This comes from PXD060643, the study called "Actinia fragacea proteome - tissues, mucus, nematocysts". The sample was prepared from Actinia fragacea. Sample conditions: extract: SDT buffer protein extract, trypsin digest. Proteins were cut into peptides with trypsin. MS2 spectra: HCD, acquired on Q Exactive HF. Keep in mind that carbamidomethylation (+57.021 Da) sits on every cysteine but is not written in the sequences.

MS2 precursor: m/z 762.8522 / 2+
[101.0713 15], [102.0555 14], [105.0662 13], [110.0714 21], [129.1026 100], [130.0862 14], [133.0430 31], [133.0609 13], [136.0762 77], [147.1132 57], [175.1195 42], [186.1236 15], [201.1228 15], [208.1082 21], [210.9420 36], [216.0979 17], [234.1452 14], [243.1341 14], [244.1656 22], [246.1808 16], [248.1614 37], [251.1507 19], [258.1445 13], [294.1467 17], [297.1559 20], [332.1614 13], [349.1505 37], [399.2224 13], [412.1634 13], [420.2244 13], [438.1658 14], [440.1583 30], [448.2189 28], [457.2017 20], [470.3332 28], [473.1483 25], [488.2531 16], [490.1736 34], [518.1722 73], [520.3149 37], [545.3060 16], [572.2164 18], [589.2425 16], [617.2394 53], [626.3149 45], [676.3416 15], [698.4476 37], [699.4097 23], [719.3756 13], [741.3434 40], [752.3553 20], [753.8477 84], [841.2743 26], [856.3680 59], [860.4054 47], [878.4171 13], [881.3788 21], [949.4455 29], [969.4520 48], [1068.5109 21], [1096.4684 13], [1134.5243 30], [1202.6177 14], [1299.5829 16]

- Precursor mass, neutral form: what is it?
  1523.690 Da, i.e. (m/z − 1.00728) × 2.

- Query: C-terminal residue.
  Lysine, symbol K.

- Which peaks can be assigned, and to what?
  [(147.1132, "y1 +K"), (248.1614, "y2 +T"), (626.3149, "y6"), (741.3434, "y7 +N(+0.98)"), (856.3680, "y8 +D"), (969.4520, "y9 +I"), (1068.5109, "y10 +V"), (1299.5829, "y12 +AC"), (297.1559, "b3 +QPA"), (129.1026, "y1-H2O"), (130.0862, "y1-NH3"), (208.1082, "b2-H2O"), (440.1583, "b4-NH3"), (881.3788, "b8-H2O"), (1096.4684, "b11-H2O"), (101.0713, "a1"), (753.8477, "precursor-H2O(2+)"), (216.0979, "GTG internal"), (133.0430, "imm(C(cam))"), (136.0762, "imm(Y)")]

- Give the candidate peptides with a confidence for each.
  QPACVIDN(+0.98)GTGYTK
Assignment confidence: 99%
Could also be: none

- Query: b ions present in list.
  b3.

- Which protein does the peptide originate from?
  Actin-related protein 3 (LOC116306201, A0A6P8J1Y2, Actinia tenebrosa), residues 5 to 18.

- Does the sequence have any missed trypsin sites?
  No.

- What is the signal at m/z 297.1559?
  Ion: b3. m/z: 297.1559. Corresponds to the first 3 residues (QPA), charge 1+.